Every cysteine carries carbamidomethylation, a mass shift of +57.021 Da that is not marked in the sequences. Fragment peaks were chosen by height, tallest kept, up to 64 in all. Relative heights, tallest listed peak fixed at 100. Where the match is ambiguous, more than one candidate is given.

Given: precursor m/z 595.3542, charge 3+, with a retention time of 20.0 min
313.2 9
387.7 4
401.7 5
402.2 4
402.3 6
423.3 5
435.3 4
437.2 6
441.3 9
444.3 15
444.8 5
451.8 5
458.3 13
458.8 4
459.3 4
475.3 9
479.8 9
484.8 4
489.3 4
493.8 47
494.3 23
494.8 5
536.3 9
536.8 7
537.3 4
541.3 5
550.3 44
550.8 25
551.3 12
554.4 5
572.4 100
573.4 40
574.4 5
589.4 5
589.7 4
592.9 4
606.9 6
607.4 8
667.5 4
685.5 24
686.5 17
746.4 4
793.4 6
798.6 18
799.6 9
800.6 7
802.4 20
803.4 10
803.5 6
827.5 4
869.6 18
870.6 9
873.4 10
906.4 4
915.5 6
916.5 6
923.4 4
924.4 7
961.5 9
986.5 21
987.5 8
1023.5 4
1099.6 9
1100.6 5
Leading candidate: KRVCEEIAIIPSKKL
Probability: 0.90
PTMs: only the fixed ones; Molecular formula: C79H142N22O22S; Mass error: +1.0 ppm; Explained intensity: 60%; Bond coverage: 6 of 14; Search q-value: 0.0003; Protein match: Small ribosomal subunit protein eS17 (RPS17, P08708); Specificity: one end was not made by the enzyme; Stretches of unproven order: K1-E6, S12-L15
Peak assignments: y5 572.4, b8(2+) 493.8, b9(2+) 550.3, y5 isotope 573.4, y6 685.5, b8 986.5, b6 802.4, y8 869.6, y7 798.6, b7(2+) or y4-NH3 458.3, b6 isotope 803.4, y8 isotope 870.6, b9 1099.6, y7 isotope 799.6, y4 475.3, b8 isotope 987.5, b7 915.5, b10(2+) 606.9, b6(2+) 401.7, y5-H2O 554.4, b9 isotope 1100.6, y6-H2O 667.5, y8(2+) 435.3

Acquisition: The sample is from Homo sapiens. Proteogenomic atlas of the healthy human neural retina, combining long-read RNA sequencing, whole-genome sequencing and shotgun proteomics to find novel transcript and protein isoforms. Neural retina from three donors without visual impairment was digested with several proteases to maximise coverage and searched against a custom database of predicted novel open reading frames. Sample conditions: material: neural retina; clinical group: healthy (no visual impairment). For digestion, chymotrypsin was used. The mass spectrometer was timsTOF Pro 2. Fragments were measured at unit resolution, so match them within 0.5 m/z.